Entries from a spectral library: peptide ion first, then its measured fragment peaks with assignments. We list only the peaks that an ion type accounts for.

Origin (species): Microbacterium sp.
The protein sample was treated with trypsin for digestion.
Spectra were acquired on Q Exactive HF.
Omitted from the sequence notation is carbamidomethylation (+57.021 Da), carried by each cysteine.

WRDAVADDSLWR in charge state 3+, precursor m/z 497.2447
159.092 30 (W immonium), 175.119 46 (y1), 529.254 100 (b4), 561.313 80 (y4), 600.321 41 (a5), 628.316 43 (b5), 676.346 35 (y5), 791.365 31 (y6)
Confidence: 0.99